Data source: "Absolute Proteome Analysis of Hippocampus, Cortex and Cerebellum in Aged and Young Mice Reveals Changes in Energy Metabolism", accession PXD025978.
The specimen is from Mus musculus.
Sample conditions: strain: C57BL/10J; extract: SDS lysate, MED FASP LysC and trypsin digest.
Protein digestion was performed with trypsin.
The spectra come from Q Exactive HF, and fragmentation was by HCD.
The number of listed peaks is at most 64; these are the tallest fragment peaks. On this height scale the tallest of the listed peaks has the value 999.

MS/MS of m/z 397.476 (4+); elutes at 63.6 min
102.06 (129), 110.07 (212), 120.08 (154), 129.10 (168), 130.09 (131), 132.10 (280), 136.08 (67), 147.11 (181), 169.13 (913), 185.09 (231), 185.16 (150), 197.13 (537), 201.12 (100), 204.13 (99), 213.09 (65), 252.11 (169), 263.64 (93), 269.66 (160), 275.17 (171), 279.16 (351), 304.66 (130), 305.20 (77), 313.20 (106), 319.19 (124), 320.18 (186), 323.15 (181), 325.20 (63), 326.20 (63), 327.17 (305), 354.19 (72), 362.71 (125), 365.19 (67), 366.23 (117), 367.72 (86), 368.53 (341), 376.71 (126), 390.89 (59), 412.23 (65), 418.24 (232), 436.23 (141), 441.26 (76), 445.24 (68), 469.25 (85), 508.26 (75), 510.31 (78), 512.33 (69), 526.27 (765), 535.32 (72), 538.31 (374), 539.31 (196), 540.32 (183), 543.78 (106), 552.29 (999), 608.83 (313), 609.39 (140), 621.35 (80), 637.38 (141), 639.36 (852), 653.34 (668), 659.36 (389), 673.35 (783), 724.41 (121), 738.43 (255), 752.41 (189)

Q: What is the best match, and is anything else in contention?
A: DPARVNVPVIGGHAGK
Confidence: 0.99
Also possible: n/a

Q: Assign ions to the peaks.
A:
m/z 147.11: y1
m/z 204.13: y2
m/z 275.17: y3
m/z 412.23: y4
m/z 469.25: y5
m/z 526.27: y6
m/z 263.64: y6(2+)
m/z 639.36: y7
m/z 320.18: y7(2+)
m/z 738.43: y8
m/z 418.24: y9(2+)
m/z 279.16: y9(3+)
m/z 213.09: b2
m/z 653.34: b6
m/z 327.17: b6(2+)
m/z 752.41: b7
m/z 376.71: b7(2+)
m/z 129.10: y1-H2O
m/z 130.09: y1-NH3
m/z 185.09: a2
m/z 724.41: a7
m/z 252.11: internal-GGH
m/z 323.15: internal-GGHA
m/z 325.20: internal-PAR
m/z 365.19: internal-IGGH
m/z 441.26: internal-ARVN
m/z 538.31: internal-PARVN
m/z 637.38: internal-PARVNV
m/z 110.07: immonium H

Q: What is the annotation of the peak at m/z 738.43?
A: Peak at m/z 738.43, assigned y8: the last 8 residues (VIGGHAGK), charge 1+.

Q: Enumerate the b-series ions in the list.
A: b2, b6 and b7.

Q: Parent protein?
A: Malate dehydrogenase, mitochondrial (Mdh2, P08249), residues 188 to 203.